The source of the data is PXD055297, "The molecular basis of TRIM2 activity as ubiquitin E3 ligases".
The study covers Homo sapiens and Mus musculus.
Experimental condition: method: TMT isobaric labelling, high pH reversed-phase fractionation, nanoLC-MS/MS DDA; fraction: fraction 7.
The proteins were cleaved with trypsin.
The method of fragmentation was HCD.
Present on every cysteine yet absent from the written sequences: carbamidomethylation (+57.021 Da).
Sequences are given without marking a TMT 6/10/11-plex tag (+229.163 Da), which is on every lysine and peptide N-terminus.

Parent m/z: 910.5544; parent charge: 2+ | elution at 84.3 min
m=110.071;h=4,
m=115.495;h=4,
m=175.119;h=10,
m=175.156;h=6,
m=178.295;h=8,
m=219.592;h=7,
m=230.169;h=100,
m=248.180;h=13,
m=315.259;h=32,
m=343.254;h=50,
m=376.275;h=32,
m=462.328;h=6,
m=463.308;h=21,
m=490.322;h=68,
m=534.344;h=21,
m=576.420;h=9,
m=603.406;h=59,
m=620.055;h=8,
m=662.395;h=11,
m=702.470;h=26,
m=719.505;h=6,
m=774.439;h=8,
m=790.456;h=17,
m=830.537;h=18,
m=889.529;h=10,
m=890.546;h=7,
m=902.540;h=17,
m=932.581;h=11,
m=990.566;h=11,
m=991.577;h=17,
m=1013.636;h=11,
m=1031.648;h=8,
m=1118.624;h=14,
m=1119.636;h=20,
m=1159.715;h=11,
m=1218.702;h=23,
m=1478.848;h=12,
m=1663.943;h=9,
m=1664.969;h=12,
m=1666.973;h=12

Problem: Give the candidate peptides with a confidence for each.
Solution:
- LFLVQTVQQASK: near certain, 99%

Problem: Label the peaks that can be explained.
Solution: cleaved tag 230.169, a1 315.259, b1 343.254, y1 376.275, a2 462.328, y2 463.308, b2 490.322, y3 534.344, b3 603.406, y4 662.395, b4 702.470, y5 790.456, b5 830.537, y6 889.529, y7 990.566, b7-NH3 1013.636, y8 1118.624

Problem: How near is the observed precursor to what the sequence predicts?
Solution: That is an error of -1.7 ppm, since the calculated m/z is 910.5559.

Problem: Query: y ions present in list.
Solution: y1, y2, y3, y4, y5, y6, y7 and y8.